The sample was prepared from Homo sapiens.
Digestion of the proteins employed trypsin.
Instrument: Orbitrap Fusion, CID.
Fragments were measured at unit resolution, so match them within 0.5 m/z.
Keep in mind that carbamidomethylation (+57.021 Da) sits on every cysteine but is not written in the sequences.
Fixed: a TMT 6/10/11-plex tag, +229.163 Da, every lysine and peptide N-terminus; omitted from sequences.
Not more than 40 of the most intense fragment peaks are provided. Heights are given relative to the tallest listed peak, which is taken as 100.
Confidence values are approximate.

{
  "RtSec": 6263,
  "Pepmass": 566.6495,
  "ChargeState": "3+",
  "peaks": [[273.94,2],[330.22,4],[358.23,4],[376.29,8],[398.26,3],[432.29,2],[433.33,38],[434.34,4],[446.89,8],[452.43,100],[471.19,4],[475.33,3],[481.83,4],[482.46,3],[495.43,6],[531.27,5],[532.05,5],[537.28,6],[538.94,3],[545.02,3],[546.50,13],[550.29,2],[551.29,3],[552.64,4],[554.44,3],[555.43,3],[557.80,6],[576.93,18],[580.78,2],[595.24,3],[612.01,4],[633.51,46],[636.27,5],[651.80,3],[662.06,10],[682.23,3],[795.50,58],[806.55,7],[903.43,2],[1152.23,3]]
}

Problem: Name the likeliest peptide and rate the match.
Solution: YCELPPYLGK (0.99)

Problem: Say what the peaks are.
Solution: 376.29 (y1) | 433.33 (y2) | 434.34 (y2 13C) | 446.89 (b5++) | 452.43 (y6++) | 495.43 (b6++) | 546.50 (y3) | 576.93 (b7++) | 633.51 (b8++) | 662.06 (b9++) | 682.23 (b3) | 795.50 (b4) | 806.55 (y5)

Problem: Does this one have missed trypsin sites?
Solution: None.